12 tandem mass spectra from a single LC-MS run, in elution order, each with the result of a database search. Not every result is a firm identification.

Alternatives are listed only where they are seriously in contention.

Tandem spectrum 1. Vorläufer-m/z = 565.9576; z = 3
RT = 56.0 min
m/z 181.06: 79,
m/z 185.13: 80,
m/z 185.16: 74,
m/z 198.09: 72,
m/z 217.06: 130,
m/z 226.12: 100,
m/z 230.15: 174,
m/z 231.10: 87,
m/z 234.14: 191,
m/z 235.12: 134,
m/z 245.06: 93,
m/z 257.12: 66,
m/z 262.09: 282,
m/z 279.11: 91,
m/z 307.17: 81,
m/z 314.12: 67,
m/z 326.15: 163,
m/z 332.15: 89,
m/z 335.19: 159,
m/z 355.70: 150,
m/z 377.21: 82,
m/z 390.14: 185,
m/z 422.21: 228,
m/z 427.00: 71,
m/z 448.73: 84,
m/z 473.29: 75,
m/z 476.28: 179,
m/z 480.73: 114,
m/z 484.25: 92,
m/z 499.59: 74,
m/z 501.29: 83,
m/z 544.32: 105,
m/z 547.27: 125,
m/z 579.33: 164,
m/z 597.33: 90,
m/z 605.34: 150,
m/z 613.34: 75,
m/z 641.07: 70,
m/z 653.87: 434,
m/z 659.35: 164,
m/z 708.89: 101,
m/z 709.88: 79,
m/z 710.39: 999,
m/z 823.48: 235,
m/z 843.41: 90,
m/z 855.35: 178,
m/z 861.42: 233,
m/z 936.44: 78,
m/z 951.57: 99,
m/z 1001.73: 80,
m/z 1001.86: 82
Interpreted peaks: y3 +TTR (377.21); y4 +V (476.28); y5 +H (613.34); y5(2+) (307.17); y6 +P (710.39); y6(2+) (355.70); y7 +L (823.48); y8 +K (951.57); y11(2+) +SGN (605.34); y12(2+) +P (653.87); b2 +M(ox)N (262.09); b3 +Q (390.14); y13-18(2+) (708.89); b2-64 (198.09); b2-17 (245.06); b3-64 (326.15); internal QP (226.12); internal PH (235.12); internal PSGNK (484.25); internal PSGNKL (597.33)
Candidate: M(ox)NQPSGNKLPHVTTR
Confidence in the match: 0.99
Modified residues: oxidation on M1; Monoisotopic mass: 1694.8522 Da; Precursor error: -0.7 ppm; Source protein: 3-methyl-2-oxobutanoate hydroxymethyltransferase (panB, Q8KCS2)

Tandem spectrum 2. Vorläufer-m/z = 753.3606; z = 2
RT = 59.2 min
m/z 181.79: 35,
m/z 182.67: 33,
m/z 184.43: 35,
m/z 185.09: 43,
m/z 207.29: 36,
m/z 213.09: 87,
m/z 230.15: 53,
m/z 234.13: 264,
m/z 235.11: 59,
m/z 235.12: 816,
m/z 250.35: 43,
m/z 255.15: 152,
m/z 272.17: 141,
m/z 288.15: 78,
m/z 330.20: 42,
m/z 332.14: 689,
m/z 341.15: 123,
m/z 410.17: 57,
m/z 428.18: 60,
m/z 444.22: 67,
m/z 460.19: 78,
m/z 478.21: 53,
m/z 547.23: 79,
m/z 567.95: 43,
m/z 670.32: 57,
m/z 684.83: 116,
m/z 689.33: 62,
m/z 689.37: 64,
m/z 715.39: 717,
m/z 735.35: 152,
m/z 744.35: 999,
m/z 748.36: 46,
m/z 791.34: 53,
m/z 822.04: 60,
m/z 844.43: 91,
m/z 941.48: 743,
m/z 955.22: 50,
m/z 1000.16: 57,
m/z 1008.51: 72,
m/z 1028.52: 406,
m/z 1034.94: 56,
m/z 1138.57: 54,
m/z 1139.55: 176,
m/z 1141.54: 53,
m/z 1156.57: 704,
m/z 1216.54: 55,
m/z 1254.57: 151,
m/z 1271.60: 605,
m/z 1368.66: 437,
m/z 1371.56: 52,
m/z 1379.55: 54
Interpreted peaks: y2 +PR (272.17); y6 (715.39); y7 +E (844.43); y8 +P (941.48); y9 +S (1028.52); y10 +Q (1156.57); y11 +D (1271.60); y12 +P (1368.66); y12(2+) (684.83); b2 +HP (235.12); b4 +DQ (478.21); b7 +SPE (791.34); y2-17 (255.15); y10-18 (1138.57); y10-17 (1139.55); y11-17 (1254.57); b3-18 (332.14); b4-18 (460.19); b5-18 (547.23); b11-18 (1216.54); p-18(2+) (744.35); internal SP (185.09); internal PD (213.09); internal PDQ (341.15); internal PDQS (428.18); internal PAFQ (444.22); internal PEPAFQ (670.32)
Candidate: HPDQSPEPAFQPR
Confidence in the match: 0.99
Modified residues: none; Monoisotopic mass: 1504.7059 Da; Precursor error: +0.5 ppm; Source protein: ATP-dependent Clp protease ATP-binding subunit ClpX (clpX, Q8KFC3)

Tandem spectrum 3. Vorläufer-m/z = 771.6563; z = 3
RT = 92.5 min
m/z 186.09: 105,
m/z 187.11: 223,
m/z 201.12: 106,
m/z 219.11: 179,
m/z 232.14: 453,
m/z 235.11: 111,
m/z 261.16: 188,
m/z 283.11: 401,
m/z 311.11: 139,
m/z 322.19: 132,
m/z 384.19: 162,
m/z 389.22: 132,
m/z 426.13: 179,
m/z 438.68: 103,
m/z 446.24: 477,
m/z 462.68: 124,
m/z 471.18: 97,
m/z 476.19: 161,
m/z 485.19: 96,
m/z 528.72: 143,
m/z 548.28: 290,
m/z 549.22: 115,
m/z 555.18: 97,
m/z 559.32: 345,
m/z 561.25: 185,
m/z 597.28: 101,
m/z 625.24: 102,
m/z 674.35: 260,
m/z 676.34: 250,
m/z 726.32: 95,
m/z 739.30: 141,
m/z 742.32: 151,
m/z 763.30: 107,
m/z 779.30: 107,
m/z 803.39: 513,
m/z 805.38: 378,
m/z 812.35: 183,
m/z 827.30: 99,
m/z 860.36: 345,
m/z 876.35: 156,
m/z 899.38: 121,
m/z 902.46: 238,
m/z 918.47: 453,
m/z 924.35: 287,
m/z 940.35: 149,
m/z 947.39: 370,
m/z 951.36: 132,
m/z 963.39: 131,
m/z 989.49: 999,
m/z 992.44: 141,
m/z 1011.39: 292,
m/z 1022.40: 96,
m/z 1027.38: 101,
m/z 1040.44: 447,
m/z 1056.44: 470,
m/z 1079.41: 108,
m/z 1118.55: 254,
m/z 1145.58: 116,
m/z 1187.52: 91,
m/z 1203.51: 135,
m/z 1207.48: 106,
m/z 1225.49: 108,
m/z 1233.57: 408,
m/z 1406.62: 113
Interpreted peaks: y2 +GR (232.14); y5 +M(ox)MD (625.24); y7 +SD (827.30); y8 +P (924.35); y8(2+) (462.68); y9 +S (1011.39); b7 (742.32); b11 (1056.44); b11(2+) (528.72); b12 +F (1203.51); y5-64 (561.25); y7-64 (763.30); y8-64 (860.36); y9-64 (947.39); b11-64 (992.44)
Candidate: M(ox)AVSHAEAGADFVSPSDM(ox)MDGR
Confidence in the match: 0.45
Other candidates: M(ox)AVSHAEAGADFVSPSDMM(ox)DGR (0.40)
The peaks do not settle the modification site.
Source protein: Delta-aminolevulinic acid dehydratase (hemB, Q8KCJ0)
Another precursor seems to contribute: AGYGSGM(ox)GGGTGAGAGVSVEDIGQGGK (3+), giving y3 (261.16); y4 (389.22); y5 (446.24); y6 (559.32); y7 (674.35); y8 (803.39); y9 (902.46); y10 (989.49); y12 (1145.58); b16 (1225.49)

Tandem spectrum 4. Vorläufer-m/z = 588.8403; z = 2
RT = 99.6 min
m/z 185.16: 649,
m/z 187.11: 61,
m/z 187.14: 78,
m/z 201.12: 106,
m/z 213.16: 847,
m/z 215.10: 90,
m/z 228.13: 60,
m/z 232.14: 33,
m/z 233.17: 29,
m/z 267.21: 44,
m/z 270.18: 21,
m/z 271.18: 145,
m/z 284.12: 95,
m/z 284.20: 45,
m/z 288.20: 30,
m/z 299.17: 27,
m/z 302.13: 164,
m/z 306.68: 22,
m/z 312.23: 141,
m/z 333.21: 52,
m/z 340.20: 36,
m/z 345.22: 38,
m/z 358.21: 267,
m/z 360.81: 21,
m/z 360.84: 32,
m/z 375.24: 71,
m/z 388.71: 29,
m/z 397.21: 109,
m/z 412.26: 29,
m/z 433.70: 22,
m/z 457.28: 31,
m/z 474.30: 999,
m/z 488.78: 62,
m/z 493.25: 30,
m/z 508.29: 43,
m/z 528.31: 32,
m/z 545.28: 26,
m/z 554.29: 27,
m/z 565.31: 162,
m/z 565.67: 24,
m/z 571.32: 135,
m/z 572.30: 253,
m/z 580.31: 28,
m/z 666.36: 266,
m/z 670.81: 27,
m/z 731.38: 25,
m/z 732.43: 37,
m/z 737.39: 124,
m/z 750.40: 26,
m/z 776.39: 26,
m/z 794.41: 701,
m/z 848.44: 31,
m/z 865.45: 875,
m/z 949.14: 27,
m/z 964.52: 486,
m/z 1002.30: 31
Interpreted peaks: y2 +GR (232.14); y3 +L (345.22); y4 +Y (508.29); y5 +G (565.31); y6 +T (666.36); y7 +A (737.39); y8 +G (794.41); y9 +A (865.45); y10 +V (964.52); b2 +VL (213.16); b3 +V (312.23); y8-18(2+) (388.71); a2 (185.16); internal VAG (228.13); internal LVA (284.20); internal VAGA (299.17)
Candidate: VLVAGATGYLGR
Confidence in the match: 0.99
Modified residues: none; Monoisotopic mass: 1175.6663 Da; Precursor error: -0.2 ppm; Source protein: NAD(P)-binding domain-containing protein (CT0483, Q8KF49)

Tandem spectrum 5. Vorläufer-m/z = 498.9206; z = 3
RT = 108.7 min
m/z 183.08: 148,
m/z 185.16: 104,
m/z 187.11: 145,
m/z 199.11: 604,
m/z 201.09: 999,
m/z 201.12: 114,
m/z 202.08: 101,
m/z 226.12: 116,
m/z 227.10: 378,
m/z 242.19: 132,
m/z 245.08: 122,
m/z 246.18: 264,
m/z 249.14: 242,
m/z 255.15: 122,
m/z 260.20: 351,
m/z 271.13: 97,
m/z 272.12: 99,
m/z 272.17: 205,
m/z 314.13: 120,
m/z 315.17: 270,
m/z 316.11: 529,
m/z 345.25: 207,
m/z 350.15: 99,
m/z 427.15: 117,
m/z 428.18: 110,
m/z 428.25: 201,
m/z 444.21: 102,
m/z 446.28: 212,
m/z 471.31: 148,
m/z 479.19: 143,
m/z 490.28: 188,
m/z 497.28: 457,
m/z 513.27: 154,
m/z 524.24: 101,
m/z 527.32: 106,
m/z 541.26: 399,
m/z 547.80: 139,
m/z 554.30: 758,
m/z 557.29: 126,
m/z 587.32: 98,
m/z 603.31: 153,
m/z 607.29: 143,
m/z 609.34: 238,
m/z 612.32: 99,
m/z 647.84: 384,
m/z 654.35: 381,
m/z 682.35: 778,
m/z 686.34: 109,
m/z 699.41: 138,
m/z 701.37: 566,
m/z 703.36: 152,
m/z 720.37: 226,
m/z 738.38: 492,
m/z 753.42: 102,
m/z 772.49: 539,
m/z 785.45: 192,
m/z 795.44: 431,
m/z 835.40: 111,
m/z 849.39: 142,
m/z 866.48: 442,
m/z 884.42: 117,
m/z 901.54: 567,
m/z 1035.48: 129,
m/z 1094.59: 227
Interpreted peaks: y2 +LK (260.20); y3 +W (446.28); y4 +Y (609.34); y5 +E (738.38); y6 +K (866.48); y7(2+) +L (490.28); y8 +D (1094.59); y8(2+) (547.80); y9(2+) +E (612.32); y10(2+) +A (647.84); b2 +AE (201.09); b3 +A (272.12); y2-18 (242.19); y5-18 (720.37); y9-18(2+) (603.31); y11-18(2+) (703.36); b2-18 (183.08); internal AED (316.11); internal EYW (479.19); internal KEYW (607.29)
Candidate: AEAEDLKEYWLK
Confidence in the match: 0.99
Modified residues: none; Monoisotopic mass: 1493.7402 Da; Precursor error: -0.2 ppm; Source protein: Uncharacterized protein (CT1900, Q8KB89)

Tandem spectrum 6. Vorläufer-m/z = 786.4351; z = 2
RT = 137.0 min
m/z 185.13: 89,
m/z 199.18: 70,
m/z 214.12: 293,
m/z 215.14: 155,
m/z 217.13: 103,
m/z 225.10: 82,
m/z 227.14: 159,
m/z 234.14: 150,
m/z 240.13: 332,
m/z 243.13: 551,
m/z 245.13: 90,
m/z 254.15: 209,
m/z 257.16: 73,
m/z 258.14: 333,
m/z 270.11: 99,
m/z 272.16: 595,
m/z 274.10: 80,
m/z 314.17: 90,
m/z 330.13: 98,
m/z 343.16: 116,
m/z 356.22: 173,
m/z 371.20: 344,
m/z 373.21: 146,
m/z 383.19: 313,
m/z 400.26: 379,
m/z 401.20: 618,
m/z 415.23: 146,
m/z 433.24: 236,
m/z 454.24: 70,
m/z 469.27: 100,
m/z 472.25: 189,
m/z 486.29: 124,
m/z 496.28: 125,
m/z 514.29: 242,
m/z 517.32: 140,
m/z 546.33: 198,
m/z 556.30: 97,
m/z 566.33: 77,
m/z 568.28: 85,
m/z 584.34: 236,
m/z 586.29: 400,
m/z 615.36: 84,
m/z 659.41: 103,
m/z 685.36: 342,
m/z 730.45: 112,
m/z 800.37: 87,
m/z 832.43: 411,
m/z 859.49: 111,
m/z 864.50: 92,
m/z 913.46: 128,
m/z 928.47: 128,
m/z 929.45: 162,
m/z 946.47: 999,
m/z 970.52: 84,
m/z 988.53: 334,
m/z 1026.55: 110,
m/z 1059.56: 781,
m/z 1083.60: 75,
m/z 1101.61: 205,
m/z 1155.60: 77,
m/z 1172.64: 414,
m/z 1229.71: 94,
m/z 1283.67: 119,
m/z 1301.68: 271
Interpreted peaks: y4 (433.24); y5 +L (546.33); y6 +L (659.41); y7 +A (730.45); y8 +E (859.49); y9 +E (988.53); y10 +I (1101.61); y11 +K (1229.71); y11(2+) (615.36); b3 +GGV (214.12); b4 +E (343.16); b6 +KI (584.34); b9 +EEA (913.46); b10 +L (1026.55); y2-18 (257.16); y2-17 (258.14); y4-18 (415.23); y9-18 (970.52); y10-18 (1083.60); b6-18 (566.33); internal EAL (314.17); internal EEA (330.13)
Candidate: GGVEKIEEALLGTQK
Confidence in the match: 0.99
Modified residues: none; Monoisotopic mass: 1570.8566 Da; Precursor error: -0.6 ppm; Source protein: Transcription termination/antitermination protein NusA (nusA, Q8KFT2)
Another precursor seems to contribute: SAIELINFVNTHSK (2+), giving y2 (234.14); b3 (272.16); y3 (371.20); b4 (401.20); y4 (472.25); b5 (514.29); y5 (586.29); y6 (685.36); y7 (832.43); y8 (946.47); y9 (1059.56); y10 (1172.64); y11 (1301.68)

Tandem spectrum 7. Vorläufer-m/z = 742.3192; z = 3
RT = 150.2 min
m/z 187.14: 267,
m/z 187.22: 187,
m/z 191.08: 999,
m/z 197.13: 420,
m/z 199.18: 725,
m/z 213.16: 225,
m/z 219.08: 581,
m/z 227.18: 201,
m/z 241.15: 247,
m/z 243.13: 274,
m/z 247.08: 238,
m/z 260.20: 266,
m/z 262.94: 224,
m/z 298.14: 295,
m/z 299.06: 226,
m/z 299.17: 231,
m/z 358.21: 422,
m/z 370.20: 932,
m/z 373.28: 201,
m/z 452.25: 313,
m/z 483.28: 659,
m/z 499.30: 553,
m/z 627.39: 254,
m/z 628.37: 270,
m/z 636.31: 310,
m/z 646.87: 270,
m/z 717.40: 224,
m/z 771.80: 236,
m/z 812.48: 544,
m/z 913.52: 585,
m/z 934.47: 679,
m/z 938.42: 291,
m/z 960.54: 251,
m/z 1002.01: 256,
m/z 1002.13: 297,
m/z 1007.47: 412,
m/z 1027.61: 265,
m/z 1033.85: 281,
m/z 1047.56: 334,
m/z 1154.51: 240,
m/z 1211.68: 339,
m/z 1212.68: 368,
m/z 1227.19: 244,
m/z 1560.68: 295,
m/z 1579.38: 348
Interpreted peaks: y3 +PNK (358.21); y8 (1007.47); y12 (1560.68); y15(2+) +DTV (938.42); b2 +SM (219.08); a2 (191.08)
Candidate: SMMDTVYNEFKDM(ox)QMPNK
Confidence in the match: 0.60
Other candidates: SMMDTVYNEFKDMQM(ox)PNK (0.25)
The peaks do not settle the modification site.
Source protein: Sulfite reductase, dissimilatory-type, beta subunit (dsrB-1, Q8KE39)

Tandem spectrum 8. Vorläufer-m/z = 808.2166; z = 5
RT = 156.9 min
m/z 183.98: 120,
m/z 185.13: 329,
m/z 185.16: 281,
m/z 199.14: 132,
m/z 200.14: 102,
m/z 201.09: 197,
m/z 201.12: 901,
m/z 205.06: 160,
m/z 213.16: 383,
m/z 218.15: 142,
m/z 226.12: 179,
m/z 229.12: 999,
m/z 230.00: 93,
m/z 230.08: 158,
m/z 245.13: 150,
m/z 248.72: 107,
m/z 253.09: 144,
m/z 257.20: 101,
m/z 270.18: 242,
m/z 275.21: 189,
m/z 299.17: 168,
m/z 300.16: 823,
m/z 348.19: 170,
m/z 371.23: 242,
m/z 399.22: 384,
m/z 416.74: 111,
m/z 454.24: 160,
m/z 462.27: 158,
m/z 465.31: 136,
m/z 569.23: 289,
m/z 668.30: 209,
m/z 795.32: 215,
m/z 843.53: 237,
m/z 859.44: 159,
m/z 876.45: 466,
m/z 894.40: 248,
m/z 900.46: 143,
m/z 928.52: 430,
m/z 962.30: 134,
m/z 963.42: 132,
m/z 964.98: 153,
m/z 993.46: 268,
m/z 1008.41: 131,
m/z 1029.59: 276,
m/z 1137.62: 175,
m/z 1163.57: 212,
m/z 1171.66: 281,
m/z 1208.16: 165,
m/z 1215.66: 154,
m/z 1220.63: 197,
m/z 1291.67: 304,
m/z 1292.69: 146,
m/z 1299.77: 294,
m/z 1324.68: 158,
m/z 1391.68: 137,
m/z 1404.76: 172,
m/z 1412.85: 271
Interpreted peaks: y2 +KK (275.21); y7 (843.53); y10 +NDV (1171.66); y11 +K (1299.77); y12 +I (1412.85); y18(2+) (1029.59); y20(2+) +SE (1137.62); b2 +VE (229.12); b3 +A (300.16); b4 +V (399.22); b13 (1391.68); y2-18 (257.20); a2 (201.12); a4 (371.23); internal PAG (226.12); internal AVV (270.18); internal QAV (299.17)
Candidate: VEAVVVSTQHDPEPAGM(ox)SEAEFQAVIKNDVIENVIKK
Confidence in the match: 0.90
Modified residues: oxidation on M17; Monoisotopic mass: 4036.0463 Da; Precursor error: +0.1 ppm; Source protein: S-adenosylmethionine synthase (metK, Q8KEG7)
Another precursor seems to contribute: LVIAYEPVWAIGTGK (2+), giving b2 (213.16); y9 (928.52); y11 (1220.63); y12 (1291.67); y13 (1404.76)

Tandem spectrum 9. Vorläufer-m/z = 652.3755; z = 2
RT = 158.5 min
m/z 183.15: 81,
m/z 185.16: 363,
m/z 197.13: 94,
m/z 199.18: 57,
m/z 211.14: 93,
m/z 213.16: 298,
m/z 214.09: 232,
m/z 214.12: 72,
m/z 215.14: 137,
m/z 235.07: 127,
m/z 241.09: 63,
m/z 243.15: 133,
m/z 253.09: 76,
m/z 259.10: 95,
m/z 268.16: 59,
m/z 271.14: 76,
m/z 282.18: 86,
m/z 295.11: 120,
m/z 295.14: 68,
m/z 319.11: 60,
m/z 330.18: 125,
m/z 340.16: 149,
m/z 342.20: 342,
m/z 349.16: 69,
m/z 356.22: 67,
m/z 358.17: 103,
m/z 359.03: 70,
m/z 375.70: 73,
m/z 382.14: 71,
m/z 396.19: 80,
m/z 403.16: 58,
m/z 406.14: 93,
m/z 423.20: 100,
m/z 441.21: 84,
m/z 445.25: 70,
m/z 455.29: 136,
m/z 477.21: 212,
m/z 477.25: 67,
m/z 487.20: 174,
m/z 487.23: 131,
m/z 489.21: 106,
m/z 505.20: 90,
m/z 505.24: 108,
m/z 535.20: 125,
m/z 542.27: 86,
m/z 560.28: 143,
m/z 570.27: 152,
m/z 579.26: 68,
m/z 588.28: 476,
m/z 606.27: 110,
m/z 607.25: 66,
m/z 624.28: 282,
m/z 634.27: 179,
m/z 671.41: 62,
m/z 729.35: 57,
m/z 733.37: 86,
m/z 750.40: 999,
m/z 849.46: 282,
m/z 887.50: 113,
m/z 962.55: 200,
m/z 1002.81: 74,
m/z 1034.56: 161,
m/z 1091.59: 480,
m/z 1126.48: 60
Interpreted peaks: y6 (750.40); y6(2+) (375.70); y7 +V (849.46); y8 +I (962.55); y9 +E (1091.59); b2 +VI (213.16); b3 +E (342.20); b4 +I (455.29); y6-17 (733.37); a2 (185.16); internal PLA (282.18); internal IEI (356.22)
Candidate: VIEIVPLAYMR
Confidence in the match: 0.90
Modified residues: none; Monoisotopic mass: 1302.7370 Da; Precursor error: -0.4 ppm; Source protein: PhoH-like protein (CT1259, Q8KCZ8)

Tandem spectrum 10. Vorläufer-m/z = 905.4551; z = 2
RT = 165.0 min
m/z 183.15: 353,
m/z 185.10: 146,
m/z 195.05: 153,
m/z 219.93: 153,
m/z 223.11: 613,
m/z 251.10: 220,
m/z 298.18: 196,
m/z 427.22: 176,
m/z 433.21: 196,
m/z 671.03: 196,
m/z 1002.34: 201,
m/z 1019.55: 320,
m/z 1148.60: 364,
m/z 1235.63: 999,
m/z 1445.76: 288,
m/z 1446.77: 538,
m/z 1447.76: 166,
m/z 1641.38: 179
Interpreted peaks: y9 (1019.55); y10 +E (1148.60); y11 +S (1235.63); y13 +PI (1445.76); b2 +SY (251.10); a2 (223.11); internal PIS (298.18); internal PISE (427.22)
Candidate: SYNPISEIGEFGLIDR
Confidence in the match: 0.90
Modified residues: none; Monoisotopic mass: 1808.8945 Da; Precursor error: +0.6 ppm; Source protein: Thiamine-monophosphate kinase (thiL, Q8KFX1)

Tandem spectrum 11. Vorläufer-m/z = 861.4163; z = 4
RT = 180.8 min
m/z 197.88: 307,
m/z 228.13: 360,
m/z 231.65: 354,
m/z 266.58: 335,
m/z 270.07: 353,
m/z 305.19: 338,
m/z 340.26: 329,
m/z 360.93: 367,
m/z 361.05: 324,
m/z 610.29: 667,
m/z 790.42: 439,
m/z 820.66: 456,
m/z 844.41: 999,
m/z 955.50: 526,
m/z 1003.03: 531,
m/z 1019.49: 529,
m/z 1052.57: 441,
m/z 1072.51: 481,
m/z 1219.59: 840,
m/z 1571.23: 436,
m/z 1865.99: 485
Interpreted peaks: y7 (790.42); y9 +DN (1019.49); b2 +NI (228.13); b9 (1072.51); b10 +F (1219.59); b10(2+) (610.29); b14(2+) (844.41); y9-64 (955.50)
Candidate: NIVHEVHQDFPEIELVDM(ox)YVDNAAM(ox)QVVR
Confidence in the match: 0.60

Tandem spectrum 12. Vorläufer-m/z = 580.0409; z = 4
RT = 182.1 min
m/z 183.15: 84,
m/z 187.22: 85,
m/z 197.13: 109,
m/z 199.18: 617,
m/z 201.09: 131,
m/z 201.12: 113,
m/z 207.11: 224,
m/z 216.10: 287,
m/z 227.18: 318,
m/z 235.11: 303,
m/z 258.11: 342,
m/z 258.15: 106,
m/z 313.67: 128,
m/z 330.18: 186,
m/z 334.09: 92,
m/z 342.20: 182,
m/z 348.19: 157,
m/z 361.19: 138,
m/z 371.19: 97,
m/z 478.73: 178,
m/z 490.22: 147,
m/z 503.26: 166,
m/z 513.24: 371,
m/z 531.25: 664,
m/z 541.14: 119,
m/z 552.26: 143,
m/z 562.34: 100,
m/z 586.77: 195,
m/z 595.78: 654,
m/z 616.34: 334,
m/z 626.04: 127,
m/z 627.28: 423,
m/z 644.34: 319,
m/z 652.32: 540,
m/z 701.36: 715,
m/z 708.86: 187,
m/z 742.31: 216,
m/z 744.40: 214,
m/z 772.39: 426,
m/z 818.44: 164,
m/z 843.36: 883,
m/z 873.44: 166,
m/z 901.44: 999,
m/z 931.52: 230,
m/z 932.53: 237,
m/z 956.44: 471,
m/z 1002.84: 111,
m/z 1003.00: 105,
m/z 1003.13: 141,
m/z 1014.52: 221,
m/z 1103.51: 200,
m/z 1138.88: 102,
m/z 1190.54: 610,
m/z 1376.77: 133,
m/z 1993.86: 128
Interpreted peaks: y11 (1190.54); y11(2+) (595.78); y12(2+) +L (652.32); y13(2+) +I (708.86); b18(2+) (1014.52); y11-18(2+) (586.77)
Candidate: (ac)-LDKQRM(ox)AILNTQGADSQVDR
Confidence in the match: 0.80
Other candidates: LDK(ac)QRM(ox)AILNTQGADSQVDR (0.10)
The peaks do not settle the modification site.
Source protein: Uncharacterized protein (CT1803, Q8KBI4)

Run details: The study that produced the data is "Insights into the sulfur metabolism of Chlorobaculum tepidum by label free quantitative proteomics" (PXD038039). The material is from Chlorobaculum tepidum TLS. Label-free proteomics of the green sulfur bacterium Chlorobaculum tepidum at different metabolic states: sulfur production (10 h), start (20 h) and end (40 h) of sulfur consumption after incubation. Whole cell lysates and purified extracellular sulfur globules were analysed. Experimental condition: material: whole cell lysate; time: 40 hours post incubation. Enzyme: trypsin. The method of fragmentation was HCD.